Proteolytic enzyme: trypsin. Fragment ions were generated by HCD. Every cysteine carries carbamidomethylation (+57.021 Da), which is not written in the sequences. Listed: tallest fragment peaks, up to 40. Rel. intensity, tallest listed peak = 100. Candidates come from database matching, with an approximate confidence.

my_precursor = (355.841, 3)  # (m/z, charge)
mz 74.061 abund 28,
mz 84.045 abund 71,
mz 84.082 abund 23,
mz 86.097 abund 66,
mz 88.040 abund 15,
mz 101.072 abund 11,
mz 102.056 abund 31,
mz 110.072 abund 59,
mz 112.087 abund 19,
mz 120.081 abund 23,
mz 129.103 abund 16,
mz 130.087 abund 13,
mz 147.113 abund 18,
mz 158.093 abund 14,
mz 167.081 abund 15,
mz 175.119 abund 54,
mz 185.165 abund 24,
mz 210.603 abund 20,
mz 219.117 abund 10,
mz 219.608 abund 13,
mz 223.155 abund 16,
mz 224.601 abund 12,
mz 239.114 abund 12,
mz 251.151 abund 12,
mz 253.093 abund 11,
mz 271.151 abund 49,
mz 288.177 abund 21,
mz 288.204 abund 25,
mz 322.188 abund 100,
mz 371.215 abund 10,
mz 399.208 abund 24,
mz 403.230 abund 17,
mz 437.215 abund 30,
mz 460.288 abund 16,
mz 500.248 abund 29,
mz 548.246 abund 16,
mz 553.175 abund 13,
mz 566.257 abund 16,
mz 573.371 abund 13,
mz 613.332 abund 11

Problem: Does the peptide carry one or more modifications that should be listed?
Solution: No, there is none to report.

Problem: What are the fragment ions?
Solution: y(1) (175.12), y(2) (322.19), y(3) (437.22), y(4) (566.26), b(2) (271.15), b(3) (399.21), y(1)-NH3 (158.09), y(4)-H2O (548.25), a(3) (371.22), imm T (74.06), imm E-H2O (84.05), imm D (88.04), imm Q (101.07), imm E (102.06), imm R-NH3 (112.09), imm F (120.08)

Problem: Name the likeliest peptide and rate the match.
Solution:
- RNQTEDFR	99%

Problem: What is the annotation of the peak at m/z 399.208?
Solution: The peak at m/z 399.208 comes from b(3), that is, the first 3 residues (RNQ), charge 1+.

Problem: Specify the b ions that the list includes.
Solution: b2 and b3.

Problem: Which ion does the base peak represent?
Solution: That peak, m/z 322.188, is y(2): the last 2 residues (FR), charge 1+.

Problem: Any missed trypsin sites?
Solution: Uncut after R1; total 1.